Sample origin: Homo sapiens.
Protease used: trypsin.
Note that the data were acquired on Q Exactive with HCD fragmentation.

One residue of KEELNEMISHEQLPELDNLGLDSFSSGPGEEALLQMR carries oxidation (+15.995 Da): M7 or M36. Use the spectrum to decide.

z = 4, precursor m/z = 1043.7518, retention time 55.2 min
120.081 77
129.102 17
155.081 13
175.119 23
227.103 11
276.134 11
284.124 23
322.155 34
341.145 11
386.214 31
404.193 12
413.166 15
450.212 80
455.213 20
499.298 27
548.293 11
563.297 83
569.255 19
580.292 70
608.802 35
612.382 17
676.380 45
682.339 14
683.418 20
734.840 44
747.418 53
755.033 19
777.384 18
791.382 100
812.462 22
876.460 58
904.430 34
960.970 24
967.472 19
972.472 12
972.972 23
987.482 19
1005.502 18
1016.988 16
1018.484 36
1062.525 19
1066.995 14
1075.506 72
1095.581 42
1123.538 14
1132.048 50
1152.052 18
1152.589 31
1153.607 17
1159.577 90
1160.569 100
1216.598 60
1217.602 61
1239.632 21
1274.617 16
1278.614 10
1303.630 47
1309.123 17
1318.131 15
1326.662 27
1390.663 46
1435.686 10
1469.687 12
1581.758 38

The peptide is KEELNEMISHEQLPELDNLGLDSFSSGPGEEALLQM(ox)R, with the modification on M36. With the modification on M36 there is a fit to b13++ at 791.382, y10 at 1159.577 and b20++ at 1160.569; with it on M7 there is not.

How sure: 99%
Ions assigned: 120.08 = immonium F; 155.08 = int. GP; 175.12 = y1; 227.10 = int. PE; 284.12 = int. PGE; 322.16 = y2; 341.15 = int. GPGE; 386.21 = y3-CH4SO; 413.17 = int. PGEE; 450.21 = y3; 455.21 = int. PELD; 499.30 = y4-CH4SO; 548.29 = y10-CH4SO++; 563.30 = y4; 569.26 = int. PELDN; 580.29 = y10++; 608.80 = y11++; 612.38 = y5-CH4SO; 676.38 = y5; 682.34 = int. PELDNL; 683.42 = y6-CH4SO; 734.84 = b12++; 747.42 = y6; 755.03 = b19+++; 791.38 = b13++; 812.46 = y7-CH4SO; 876.46 = y7; 904.43 = b15++; 960.97 = b16++; 987.48 = b8; 1005.50 = y8; 1018.48 = b17++; 1062.53 = y9; 1067.00 = b18-NH3++; 1075.51 = b18++; 1095.58 = y10-CH4SO; 1123.54 = b19-NH3++; 1132.05 = b19++; 1152.05 = b20-NH3++; 1159.58 = y10; 1160.57 = b20++; 1216.60 = y11; 1217.60 = y11 isotope; 1239.63 = y12-CH4SO; 1274.62 = b22++; 1303.63 = y12; 1309.12 = b23-H2O++; 1318.13 = b23++; 1326.66 = y13-CH4SO; 1390.66 = y13; 1469.69 = b26-H2O++; 1581.76 = b13